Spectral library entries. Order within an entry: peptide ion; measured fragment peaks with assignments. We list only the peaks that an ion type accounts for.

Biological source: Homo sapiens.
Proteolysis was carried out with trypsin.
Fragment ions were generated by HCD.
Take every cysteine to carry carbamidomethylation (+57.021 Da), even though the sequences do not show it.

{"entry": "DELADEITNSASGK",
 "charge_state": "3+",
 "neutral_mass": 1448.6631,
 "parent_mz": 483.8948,
 "msms": [[129.103, 19, "y1-H2O+"], [130.086, 7, "y1-NH3+"], [147.113, 13, "y1+"], [157.134, 10, "LA-CO internal"], [159.077, 6, "SA internal"], [185.129, 8, "LA internal"], [187.072, 10, "AD internal"], [197.129, 8, "IT-H2O internal"], [204.135, 21, "y2+"], [215.139, 14, "IT internal"], [216.098, 7, "TN internal"], [217.082, 57, "a2+"], [243.135, 6, "EL internal"], [245.077, 87, "b2+"], [291.166, 38, "y3+"], [300.156, 15, "LAD internal"], [316.113, 14, "ADE internal"], [324.155, 6, "y7-NH3++"], [332.666, 6, "y7++"], [340.150, 6, "b3-H2O+"], [358.161, 35, "b3+"], [362.204, 22, "y4+"], [411.187, 6, "b4-H2O+"], [429.199, 25, "b4+"], [431.224, 5, "y5-H2O+"], [449.236, 41, "y5+"], [526.212, 9, "b5-H2O+"], [544.224, 16, "b5+"], [546.251, 16, "y6-NH3+"], [563.278, 65, "y6+"], [645.272, 6, "a6+"], [646.313, 9, "y7-H2O+"], [647.300, 19, "y7-NH3+"], [655.253, 9, "b6-H2O+"], [664.326, 100, "y7+"], [673.268, 22, "b6+"], [777.414, 12, "y8+"], [1021.477, 7, "y10+"]]}
Confidence: high, 99%

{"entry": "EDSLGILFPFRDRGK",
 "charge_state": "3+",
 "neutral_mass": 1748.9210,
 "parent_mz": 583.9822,
 "msms": [[129.102, 4, "y1-H2O+"], [130.087, 2, "y1-NH3+"], [143.118, 2, "LG-CO internal"], [147.113, 2, "y1+"], [171.113, 2, "LG internal"], [173.128, 6, "SL-CO internal"], [201.124, 2, "SL internal"], [217.082, 4, "a2+"], [227.066, 8, "b2-H2O+"], [245.077, 6, "b2+"], [258.144, 2, "SLG internal"], [284.197, 4, "LGI internal"], [314.098, 9, "b3-H2O+"], [332.109, 5, "b3+"], [360.235, 7, "y3+"], [427.182, 7, "b4-H2O+"], [429.734, 4, "y7-NH3++"], [438.248, 5, "y7++"], [484.204, 10, "b5-H2O+"], [511.781, 11, "y8++"], [559.315, 2, "y9-H2O++"], [559.808, 2, "y9-NH3++"], [568.323, 37, "y9++"], [597.286, 2, "b6-H2O+"], [616.352, 2, "y10-NH3++"], [624.865, 19, "y10++"], [644.371, 6, "y11-H2O++"], [644.867, 8, "y11-NH3++"], [653.376, 100, "y11++"], [701.402, 2, "y12-NH3++"], [709.917, 13, "y12++"], [744.427, 2, "y13-H2O++"], [744.922, 2, "y13-NH3++"], [753.434, 23, "y13++"], [810.948, 6, "y14++"], [858.461, 9, "y7-NH3+"], [875.484, 2, "y7+"], [1005.527, 4, "y8-NH3+"], [1118.612, 2, "y9-NH3+"]]}
Confidence: high, 99%